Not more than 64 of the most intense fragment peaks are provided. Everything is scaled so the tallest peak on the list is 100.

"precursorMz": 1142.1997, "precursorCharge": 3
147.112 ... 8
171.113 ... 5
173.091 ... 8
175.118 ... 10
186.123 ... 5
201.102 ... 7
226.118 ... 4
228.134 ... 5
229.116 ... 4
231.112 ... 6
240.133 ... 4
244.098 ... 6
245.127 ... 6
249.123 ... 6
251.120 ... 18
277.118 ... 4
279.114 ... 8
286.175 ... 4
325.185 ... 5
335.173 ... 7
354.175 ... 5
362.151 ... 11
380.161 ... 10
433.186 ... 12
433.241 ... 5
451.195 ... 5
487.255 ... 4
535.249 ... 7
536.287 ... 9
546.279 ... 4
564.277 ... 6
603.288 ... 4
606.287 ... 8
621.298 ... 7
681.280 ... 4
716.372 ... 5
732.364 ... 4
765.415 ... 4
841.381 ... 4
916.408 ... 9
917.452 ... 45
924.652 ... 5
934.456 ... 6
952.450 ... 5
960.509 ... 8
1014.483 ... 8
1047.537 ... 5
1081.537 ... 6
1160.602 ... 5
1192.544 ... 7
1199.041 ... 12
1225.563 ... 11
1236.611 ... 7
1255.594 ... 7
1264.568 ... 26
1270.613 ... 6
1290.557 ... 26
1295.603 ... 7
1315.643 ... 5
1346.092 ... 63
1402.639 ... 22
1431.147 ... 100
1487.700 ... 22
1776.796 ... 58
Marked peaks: y1+ +K (147.112) | y3+ +GM (335.173) | y5+ +AE (535.249) | y6+ +A (606.287) | y8+ +FY (916.408) | y12+ (1290.557) | y16+ (1776.796) | y21++ (1199.041) | y22++ +M (1264.568) | y23++ +Y (1346.092) | y24++ +I (1402.639) | y25++ +G (1431.147) | y26++ +L (1487.700) | b2+ +MF (279.114) | b3+ +T (380.161) | b4+ +A (451.195) | b5+ +L (564.277) | b6+ +G (621.298) | b3-H2O+ (362.151) | b4-H2O+ (433.186) | b5-H2O+ (546.279) | b6-H2O+ (603.288) | b7-H2O+ (716.372) | a2+ (251.120) | a5+ (536.287) | internal LG (171.113) | internal TA (173.091) | internal FT-H2O (231.112) | internal PF (245.127) | internal FT (249.123) | internal FE (277.118) | internal TAL (286.175) | internal FTAL (433.241)
Possible identities:
#1 MFTALGIYMESFEKPFLEGTSEFYAAEGMK	very high, 99%
Chemical formula: C158H230N32O47S3
Precursor mass error: +0.6 ppm
Explained intensity: 70%
Bonds covered: 15 of 29
Measured neutral mass: 3423.577 Da
Order not fixed by the main ion series: M1-F2, E10-K14, P15-E18, G19-E22, F23-Y24, A26-E27, G28-M29

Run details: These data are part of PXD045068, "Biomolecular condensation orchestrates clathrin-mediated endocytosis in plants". The sample is from Arabidopsis thaliana. Sample conditions: strain: PSB-D; material: cell suspension culture. The enzyme used for digestion was trypsin. The measurements were made on Q Exactive.